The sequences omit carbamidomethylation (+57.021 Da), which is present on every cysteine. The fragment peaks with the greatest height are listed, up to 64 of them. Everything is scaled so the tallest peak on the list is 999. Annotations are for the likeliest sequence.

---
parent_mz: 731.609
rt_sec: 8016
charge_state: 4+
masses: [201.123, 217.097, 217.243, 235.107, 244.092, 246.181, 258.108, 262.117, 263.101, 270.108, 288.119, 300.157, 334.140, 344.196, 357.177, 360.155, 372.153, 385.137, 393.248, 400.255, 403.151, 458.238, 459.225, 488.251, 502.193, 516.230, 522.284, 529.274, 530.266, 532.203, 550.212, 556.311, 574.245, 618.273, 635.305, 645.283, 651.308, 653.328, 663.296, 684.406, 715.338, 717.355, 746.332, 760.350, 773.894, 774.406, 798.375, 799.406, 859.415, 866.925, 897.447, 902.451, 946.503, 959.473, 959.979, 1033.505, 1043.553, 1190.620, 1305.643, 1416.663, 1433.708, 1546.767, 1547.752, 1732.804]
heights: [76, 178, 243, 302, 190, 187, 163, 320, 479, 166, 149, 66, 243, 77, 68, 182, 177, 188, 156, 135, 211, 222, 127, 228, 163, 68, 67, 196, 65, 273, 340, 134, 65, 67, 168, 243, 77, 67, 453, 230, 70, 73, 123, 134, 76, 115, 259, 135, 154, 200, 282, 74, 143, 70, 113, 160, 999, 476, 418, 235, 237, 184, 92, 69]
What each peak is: 246.181 is y2+; 393.248 is y3+; 556.311 is y4+; 684.406 is y5+; 946.503 is y7+; 1043.553 is y8+; 522.284 is y8++; 1190.620 is y9+; 1305.643 is y10+; 653.328 is y10++; 1433.708 is y11+; 717.355 is y11++; 773.894 is y12++; 866.925 is y14++; 902.451 is y15++; 959.473 is y16++; 263.101 is b2+; 334.140 is b3+; 550.212 is b5+; 663.296 is b6+; 760.350 is b7+; 859.415 is b8+; 1416.663 is y11-NH3+; 532.203 is b5-H2O+; 645.283 is b6-H2O+; 235.107 is a2+; 635.305 is a6+; 244.092 is int QD; 258.108 is int AGE; 262.117 is int FN; 270.108 is int ASE-H2O; 288.119 is int ASE; 300.157 is int GEI; 344.196 is int PVF; 357.177 is int IQD; 360.155 is int DFP; 372.153 is int NAGE; 458.238 is int PVFN; 488.251 is int PFDK; 529.274 is int PVFNA; 651.308 is int PFDKY; 798.375 is int PFDKYF; 959.979 is y16++ isotope
Ranking:
1. FDASEIPVFNAGEIQDFPFDKYFVK: 99%
Molecular formula: C140H195N29O40
Theoretical neutral mass: 2922.4116 Da
Matched intensity: 77%
Bonds covered: 19 of 24
From protein: 3-oxoacyl-[acyl-carrier-protein] synthase 2 (fabF, A0AAX1K2D4)
Protein positions: 41-65
Protein's organism: Streptococcus mutans
Residues the ladder does not order: F1-D2, S4-E5, G12-E13, F19-D20, V24-K25

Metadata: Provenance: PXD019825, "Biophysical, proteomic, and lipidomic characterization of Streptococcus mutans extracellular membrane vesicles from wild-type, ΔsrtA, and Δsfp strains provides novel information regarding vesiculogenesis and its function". Sample from Streptococcus mutans serotype C. Experimental condition: material: cytoplasmic membrane; medium: Terleckyj defined medium; genotype: srtA deletion. Cleaved with trypsin. Note that the instrument was Q Exactive HF.